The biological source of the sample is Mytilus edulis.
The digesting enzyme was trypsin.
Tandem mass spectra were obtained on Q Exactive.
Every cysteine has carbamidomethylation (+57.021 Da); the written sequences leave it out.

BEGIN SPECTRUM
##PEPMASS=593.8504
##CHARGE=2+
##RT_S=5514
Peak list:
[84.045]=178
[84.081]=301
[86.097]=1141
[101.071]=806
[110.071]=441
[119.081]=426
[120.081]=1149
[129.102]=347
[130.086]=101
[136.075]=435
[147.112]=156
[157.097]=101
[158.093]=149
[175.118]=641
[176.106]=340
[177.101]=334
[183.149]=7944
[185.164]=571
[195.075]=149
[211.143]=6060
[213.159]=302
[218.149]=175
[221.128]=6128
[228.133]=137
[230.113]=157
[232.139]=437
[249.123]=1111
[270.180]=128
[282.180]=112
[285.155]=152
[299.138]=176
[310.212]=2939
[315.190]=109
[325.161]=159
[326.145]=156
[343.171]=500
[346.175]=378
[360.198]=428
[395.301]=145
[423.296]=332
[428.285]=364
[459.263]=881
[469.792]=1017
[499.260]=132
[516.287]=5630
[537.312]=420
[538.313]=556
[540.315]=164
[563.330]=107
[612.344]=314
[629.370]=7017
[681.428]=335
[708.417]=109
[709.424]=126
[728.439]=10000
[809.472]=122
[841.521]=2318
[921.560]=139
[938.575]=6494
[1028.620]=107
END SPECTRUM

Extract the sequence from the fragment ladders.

Precursor m/z 593.8504, charge 2+, neutral mass 1185.686 Da.

y ions, from the C-terminus, starting at water plus a proton (19.018):
y1 175.118: +156.100 = R
y2 232.139: +57.021 = G
y3 360.198: +128.059 = Q
y ion 516.287: +156.089 = a mass that would fit R, or G + V
y ion 629.370: +113.083 = L/I
y ion 841.521: +212.151 = a mass that would fit L/I + V
y ion 938.575: +97.054 = P
How far from the last y ion to MH+? 248.12 = a mass that would fit F + T

b series, N-terminal end first, starting from the mass of a proton (1.007):
b2 249.123: +248.116 = a mass that would fit F + T
b3 346.175: +97.052 = P
b4 459.263: +113.088 = L/I
b ion 728.439: +269.176 = a mass that would fit L/I + R

Joining the ladders at b 459.263 and y 629.370: 99.07 = V
Joining the ladders at b 728.439 and y 516.287: 57.03 = G
Joining the ladders at b 728.439 and y 360.198: 99.06 = V

That gives {248.116}PLVLGVQGR; these steps do not settle the rest. L stands for leucine or isoleucine, which have the same mass.

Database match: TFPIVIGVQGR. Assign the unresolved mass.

248.116 Da is TF, whose residues add up to 248.116.
Peptide mass: 1185.687 Da (calculated).

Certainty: confident
Labelled peaks:
- 175.118: y1
- 232.139: y2
- 360.198: y3
- 516.287: y5
- 629.370: y6
- 315.190: y6²⁺
- 841.521: y8
- 938.575: y9
- 469.792: y9²⁺
- 249.123: b2
- 346.175: b3
- 459.263: b4
- 728.439: b7
- 158.093: y1-NH3
- 343.171: y3-NH3
- 499.260: y5-NH3
- 612.344: y6-NH3
- 540.315: b5-H2O
- 221.128: a2
- 129.102: int. GV-CO
- 157.097: int. GV
- 183.149: int. PI-CO
- 185.164: int. IV-CO
- 211.143: int. PI
- 213.159: int. IV
- 228.133: int. VQ
- 270.180: int. VIG
- 285.155: int. GVQ
- 310.212: int. PIV
- 423.296: int. PIVI
- 84.045: Imm-Q-NH3
- 86.097: Imm-L/I
- 101.071: Imm-Q
- 120.081: Imm-F